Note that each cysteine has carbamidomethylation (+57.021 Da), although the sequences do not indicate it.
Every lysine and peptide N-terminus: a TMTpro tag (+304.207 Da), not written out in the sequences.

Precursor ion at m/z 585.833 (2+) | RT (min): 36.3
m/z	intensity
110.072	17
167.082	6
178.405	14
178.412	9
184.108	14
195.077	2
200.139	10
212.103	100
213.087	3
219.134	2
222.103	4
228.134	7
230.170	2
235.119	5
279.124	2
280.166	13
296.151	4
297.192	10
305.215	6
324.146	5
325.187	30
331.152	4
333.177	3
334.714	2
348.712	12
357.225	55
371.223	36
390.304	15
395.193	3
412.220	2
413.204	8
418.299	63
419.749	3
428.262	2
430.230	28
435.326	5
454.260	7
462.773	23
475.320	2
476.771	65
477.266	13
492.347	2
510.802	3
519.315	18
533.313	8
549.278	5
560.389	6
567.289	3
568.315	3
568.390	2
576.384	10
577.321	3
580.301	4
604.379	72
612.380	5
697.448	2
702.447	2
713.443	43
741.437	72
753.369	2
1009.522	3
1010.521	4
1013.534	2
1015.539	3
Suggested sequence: IWHPNIS (98%)
Elemental formula: C49[13C]7H84N12[15N]2O13; Monoisotopic mass: 1169.6518 Da; Backbone bonds with an ion: 6 of 6; Observed mass: 1169.651 Da; Peptide ends: one end was not made by the enzyme
Peaks accounted for:
- 219.134: y2
- 333.177: y3
- 430.230: y4
- 567.289: y5
- 753.369: y6
- 418.299: b1
- 604.379: b2
- 741.437: b3
- 419.749: b4^2
- 476.771: b5^2
- 533.313: b6^2
- 412.220: y4-H2O
- 413.204: y4-NH3
- 549.278: y5-H2O
- 390.304: a1
- 576.384: a2
- 713.443: a3
- 577.321: prec-NH3^2
- 184.108: internal PN-CO
- 200.139: internal NI-CO
- 212.103: internal PN
- 228.134: internal NI
- 235.119: internal HP
- 296.151: internal WH-CO
- 324.146: internal WH
- 325.187: internal PNI
- 110.072: immonium H
- 305.215: cleaved tag

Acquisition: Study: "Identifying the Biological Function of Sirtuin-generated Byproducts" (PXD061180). The sample derives from Homo sapiens. Sample conditions: strain: HCT116; material: cell lysate; extract: soluble fraction after 48-58 °C heat gradient; multiplexed treatments: water control, O-acetyl-ADP-ribose, ADP-ribose, nicotinamide, NAD, AMP (1 mM each). Protease used: trypsin. For these measurements the instrument was Orbitrap Fusion Lumos and fragmentation was done by HCD.